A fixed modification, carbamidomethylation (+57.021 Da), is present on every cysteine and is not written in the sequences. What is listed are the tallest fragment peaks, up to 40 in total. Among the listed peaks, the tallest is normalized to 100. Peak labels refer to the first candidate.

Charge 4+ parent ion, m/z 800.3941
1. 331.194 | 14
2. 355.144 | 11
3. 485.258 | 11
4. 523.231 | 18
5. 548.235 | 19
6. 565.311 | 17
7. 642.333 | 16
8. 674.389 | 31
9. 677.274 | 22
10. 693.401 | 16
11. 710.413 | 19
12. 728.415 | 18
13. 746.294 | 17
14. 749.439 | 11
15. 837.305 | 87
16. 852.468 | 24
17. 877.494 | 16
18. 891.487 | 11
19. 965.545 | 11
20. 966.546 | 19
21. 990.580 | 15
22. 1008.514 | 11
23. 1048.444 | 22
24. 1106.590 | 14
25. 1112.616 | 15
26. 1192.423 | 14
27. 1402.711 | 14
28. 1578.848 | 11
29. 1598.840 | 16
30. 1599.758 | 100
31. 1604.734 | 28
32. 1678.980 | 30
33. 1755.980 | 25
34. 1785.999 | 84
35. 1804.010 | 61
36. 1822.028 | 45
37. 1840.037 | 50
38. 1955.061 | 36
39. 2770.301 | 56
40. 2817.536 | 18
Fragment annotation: 728.415 (y5) | 1840.037 (y16) | 548.235 (b4) | 677.274 (b5 +E) | 837.305 (b6 +C) | 1822.028 (y16-H2O) | 355.144 (int CPP) | 485.258 (int PPK(+162.05)) | 523.231 (int PPCPA)
Suggested sequence: KCCVECPPCPAPPVAGPSVFLFPPK(+162.05)PK
Confidence: doubtful
Alternatives: KCCVECPPCPAPPVAGPSVFLFPPKPK(+162.05) - doubtful
Observed mass: 3197.547 Da

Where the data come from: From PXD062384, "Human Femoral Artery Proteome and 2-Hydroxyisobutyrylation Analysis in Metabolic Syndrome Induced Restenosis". Origin (species): Homo sapiens. Enzyme: trypsin. The mass spectrometer was timsTOF Pro. Charge deconvolution was applied to those fragments whose charge was readable.